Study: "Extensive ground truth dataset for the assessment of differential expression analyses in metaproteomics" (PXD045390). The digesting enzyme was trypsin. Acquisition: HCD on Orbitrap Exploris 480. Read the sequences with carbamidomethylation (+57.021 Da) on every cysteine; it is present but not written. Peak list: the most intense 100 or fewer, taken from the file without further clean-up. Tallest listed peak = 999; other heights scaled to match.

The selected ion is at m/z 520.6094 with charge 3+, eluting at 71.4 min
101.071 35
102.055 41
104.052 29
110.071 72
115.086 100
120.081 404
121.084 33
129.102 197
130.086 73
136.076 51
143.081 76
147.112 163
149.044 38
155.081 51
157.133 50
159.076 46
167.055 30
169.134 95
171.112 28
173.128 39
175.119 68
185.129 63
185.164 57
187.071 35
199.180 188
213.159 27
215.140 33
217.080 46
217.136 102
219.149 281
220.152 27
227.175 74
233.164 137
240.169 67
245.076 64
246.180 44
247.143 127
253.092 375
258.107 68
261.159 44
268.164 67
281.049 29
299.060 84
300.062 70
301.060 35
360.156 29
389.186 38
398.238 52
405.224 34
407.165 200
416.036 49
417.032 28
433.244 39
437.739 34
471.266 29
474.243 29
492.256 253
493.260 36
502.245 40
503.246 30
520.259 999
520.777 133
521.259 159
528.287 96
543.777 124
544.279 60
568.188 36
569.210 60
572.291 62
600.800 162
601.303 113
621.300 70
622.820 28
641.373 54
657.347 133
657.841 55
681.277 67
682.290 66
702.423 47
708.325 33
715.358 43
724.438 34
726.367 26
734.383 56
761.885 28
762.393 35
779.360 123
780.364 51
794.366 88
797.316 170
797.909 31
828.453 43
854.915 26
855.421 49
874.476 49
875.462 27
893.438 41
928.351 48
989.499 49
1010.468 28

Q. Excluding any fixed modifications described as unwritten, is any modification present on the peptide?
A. No modifications to list.

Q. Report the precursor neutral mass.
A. Result 1558.806 Da; calc: (m/z − 1.00728) × 3.

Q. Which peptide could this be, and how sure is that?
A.
  FVIGGPDGDAGLTGRK 0.99

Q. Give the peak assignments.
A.
120.081	immonium F
219.149	a2
129.102	y1-H2O
147.112	y1
600.800	y13++
657.347	y14++
247.143	b2
543.777	y11++
601.303	y13++ isotope
130.086	y1-NH3
572.291	y12++
544.279	y11++ isotope
989.499	y10
874.476	y9
702.423	y7
437.739	y9++
121.084	immonium F isotope
220.152	a2 isotope

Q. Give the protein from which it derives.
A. Methionine adenosyltransferase (metK, Q1MMC2, Rhizobium johnstonii), residues 255 to 270 (not unique: other genes encoding it, 12).